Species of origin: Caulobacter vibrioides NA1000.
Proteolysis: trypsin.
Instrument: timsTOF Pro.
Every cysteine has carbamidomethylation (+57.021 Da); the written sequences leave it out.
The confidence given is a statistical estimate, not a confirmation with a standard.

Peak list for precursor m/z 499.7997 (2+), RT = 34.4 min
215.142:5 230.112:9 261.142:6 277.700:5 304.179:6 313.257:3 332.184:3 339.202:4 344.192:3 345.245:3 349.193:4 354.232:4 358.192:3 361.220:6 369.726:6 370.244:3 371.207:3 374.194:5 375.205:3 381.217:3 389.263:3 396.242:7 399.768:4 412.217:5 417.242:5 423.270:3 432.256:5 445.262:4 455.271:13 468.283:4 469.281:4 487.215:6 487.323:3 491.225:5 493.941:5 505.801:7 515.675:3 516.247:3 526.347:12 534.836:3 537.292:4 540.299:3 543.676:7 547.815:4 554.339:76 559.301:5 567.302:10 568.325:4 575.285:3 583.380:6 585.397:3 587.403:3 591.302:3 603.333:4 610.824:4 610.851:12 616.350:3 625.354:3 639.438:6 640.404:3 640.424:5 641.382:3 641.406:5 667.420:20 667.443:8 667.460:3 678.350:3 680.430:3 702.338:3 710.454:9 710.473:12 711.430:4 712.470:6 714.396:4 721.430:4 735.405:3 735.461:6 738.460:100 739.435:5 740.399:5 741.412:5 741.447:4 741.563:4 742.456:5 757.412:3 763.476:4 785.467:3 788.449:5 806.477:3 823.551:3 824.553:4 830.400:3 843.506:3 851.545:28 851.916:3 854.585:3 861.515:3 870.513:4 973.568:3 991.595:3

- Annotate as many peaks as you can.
  261.14 = y2 +LE, 332.18 = y3 +A, 445.26 = y4 +L, 455.27 = b4, 554.34 = b5 +V, 667.42 = b6 +L, 738.46 = b7 +A, 851.55 = b8 +L, 721.43 = b7-NH3, 361.22 = b7-NH3²⁺, 526.35 = a5, 823.55 = a8

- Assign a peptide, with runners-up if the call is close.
  RIGQVLALE (confidence 98%)

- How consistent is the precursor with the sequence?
  The calculated m/z comes out at 499.8033, for an error of -7.2 ppm.

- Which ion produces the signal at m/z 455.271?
  m/z 455.271 is b4: the first 4 residues (RIGQ), charge 1+.

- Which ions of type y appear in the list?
  y2, y3 and y4.